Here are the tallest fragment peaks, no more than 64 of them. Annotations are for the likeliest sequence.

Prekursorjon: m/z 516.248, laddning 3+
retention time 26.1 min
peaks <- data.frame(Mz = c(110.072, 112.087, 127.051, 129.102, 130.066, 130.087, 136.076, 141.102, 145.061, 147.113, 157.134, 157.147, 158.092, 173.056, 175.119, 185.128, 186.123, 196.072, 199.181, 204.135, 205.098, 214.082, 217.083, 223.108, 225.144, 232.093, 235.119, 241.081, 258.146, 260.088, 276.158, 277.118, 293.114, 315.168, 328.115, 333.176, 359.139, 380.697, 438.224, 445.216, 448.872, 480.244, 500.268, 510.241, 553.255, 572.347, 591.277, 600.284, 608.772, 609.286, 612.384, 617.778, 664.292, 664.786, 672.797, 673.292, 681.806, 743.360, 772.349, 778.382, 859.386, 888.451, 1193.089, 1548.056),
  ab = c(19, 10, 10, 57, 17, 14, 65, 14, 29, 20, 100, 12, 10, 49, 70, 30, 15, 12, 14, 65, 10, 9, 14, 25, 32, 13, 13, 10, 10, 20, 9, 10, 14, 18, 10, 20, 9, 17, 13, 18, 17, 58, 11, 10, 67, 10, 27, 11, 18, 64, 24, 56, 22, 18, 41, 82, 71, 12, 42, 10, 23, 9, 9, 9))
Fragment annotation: 175.119 (y1), 380.697 (y5²⁺), 445.216 (y6²⁺), 553.255 (y8²⁺), 617.778 (y9²⁺), 681.806 (y10²⁺), 185.128 (b2), 158.092 (y1-NH3), 743.360 (y5-NH3), 608.772 (y9-H2O²⁺), 672.797 (y10-H2O²⁺), 673.292 (y10-NH3²⁺), 157.134 (a2), 510.241 (p-H2O³⁺), 112.087 (R-NH3 immonium)
Candidates:
  ALQESEENEWRR (high)
Elemental formula: C64H99N21O24
Calculated mass: 1545.7172 Da
Matched intensity: 37%
Taxon: Streptomyces peucetius
Precursor neutral mass: 1545.722 Da
Order taken from the database: A1-L2, S5-E6, N8-R11
Likely interfering peptide: DGSYEFEGK, charge 2, m/z 516.22; its peaks: 147.113 (y1), 173.056 (b2), 204.135 (y2), 260.088 (b3), 333.176 (y3), 480.244 (y4), 609.286 (y5), 772.349 (y6), 859.386 (y7)

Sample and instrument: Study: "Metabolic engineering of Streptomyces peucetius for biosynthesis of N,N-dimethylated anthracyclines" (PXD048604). The sample under study is from Streptomyces peucetius subsp. caesius. Digestion protease: trypsin. Mass spectrometer Q Exactive HF, fragmentation HCD.